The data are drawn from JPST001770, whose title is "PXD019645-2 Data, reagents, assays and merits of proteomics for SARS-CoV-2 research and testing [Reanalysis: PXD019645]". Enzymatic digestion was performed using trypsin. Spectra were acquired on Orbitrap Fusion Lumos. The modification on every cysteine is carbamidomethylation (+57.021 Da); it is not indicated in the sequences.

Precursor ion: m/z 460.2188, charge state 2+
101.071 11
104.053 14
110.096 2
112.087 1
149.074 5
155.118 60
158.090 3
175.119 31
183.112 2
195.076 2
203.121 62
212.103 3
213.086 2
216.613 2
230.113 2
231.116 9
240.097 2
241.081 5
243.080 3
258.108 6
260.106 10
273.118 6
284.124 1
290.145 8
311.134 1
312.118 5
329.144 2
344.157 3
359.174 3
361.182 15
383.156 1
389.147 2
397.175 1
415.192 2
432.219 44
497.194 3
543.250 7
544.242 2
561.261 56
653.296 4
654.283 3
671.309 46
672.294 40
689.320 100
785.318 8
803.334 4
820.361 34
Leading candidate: VMQEAADR (99%)
Monoisotopic mass: 918.4229 Da; Error: +0.1 ppm; Share of listed intensity explained: 83%; Bond coverage: 7 of 7; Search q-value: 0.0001; Precursor neutral mass: 918.423 Da; Order taken from the database: none
Peak annotations:
101.071 11 immonium Q
104.053 14 immonium M
110.096 2 n/a
112.087 1 immonium R-17
149.074 5 n/a
155.118 60 n/a
158.090 3 y1-17
175.119 31 y1
183.112 2 n/a
195.076 2 n/a
203.121 62 a2
212.103 3 n/a
213.086 2 n/a
216.613 2 y4^2+
230.113 2 QE-28 internal
231.116 9 b2
240.097 2 QE-18 internal
241.081 5 n/a
243.080 3 n/a
258.108 6 QE internal
260.106 10 MQ internal
273.118 6 y2-17
284.124 1 n/a
290.145 8 y2
311.134 1 QEA-18 internal
312.118 5 n/a
329.144 2 QEA internal
344.157 3 y3-17
359.174 3 b3
361.182 15 y3
383.156 1 n/a
389.147 2 MQE internal
397.175 1 n/a
415.192 2 y4-17
432.219 44 y4
497.194 3 n/a
543.250 7 y5-18
544.242 2 n/a
561.261 56 y5
653.296 4 n/a
654.283 3 n/a
671.309 46 y6-18
672.294 40 y6-17
689.320 100 y6
785.318 8 n/a
803.334 4 y7-17
820.361 34 y7